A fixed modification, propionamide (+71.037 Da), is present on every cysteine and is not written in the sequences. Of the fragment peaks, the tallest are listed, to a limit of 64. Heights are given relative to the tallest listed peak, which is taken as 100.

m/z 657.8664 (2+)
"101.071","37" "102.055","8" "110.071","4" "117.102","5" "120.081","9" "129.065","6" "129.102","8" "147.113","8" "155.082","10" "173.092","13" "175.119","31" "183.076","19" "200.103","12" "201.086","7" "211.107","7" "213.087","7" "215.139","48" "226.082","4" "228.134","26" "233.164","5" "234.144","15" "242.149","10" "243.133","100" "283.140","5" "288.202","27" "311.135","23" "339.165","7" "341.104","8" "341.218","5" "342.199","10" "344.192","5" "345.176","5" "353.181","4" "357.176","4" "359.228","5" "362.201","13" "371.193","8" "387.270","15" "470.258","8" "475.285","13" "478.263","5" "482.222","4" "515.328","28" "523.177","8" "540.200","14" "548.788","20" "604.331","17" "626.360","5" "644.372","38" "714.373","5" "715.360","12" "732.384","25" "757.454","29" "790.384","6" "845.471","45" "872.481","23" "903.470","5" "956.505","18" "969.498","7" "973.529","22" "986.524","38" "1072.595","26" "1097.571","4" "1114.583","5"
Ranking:
1. LEVQLQELQSK: high, 99%
Mods: none | Chemical formula: C57H99N15O20 | Theoretical neutral mass: 1313.7191 Da | Intensity explained: 53% | Backbone bonds with an ion: 9 of 10 | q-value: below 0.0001 | Organism: Bos taurus | Precursor neutral mass: 1313.718 Da | Residues whose order the peaks leave open: L1-E2
Explained peaks: y1 147.113 | y2 234.144 | y3 362.201 | y4 475.285 | y5 604.331 | y6 732.384 | y7 845.471 | y8 973.529 | y9 1072.595 | b2 243.133 | b3 342.199 | b4 470.258 | y1-H2O 129.102 | y3-H2O 344.192 | y3-NH3 345.176 | y6-H2O 714.373 | y6-NH3 715.360 | y8-NH3 956.505 | y8-H2O++ 478.263 | a2 215.139 | VQ internal 228.134 | QL internal 242.149 | EVQ-H2O internal 339.165 | VQL internal 341.218 | LQE-H2O internal 353.181 | EVQ internal 357.176 | LQE internal 371.193 | imm. Q 101.071 | imm. E 102.055

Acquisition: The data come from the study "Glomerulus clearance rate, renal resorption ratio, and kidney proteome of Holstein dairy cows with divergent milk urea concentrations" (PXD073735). Biological source: Bos taurus. Conditions of this sample: strain: German Holstein; material: kidney cortex and medulla; medium: total mixed ration, 15% crude protein. Cleaved with trypsin. The instrument in this experiment was Q Exactive HF.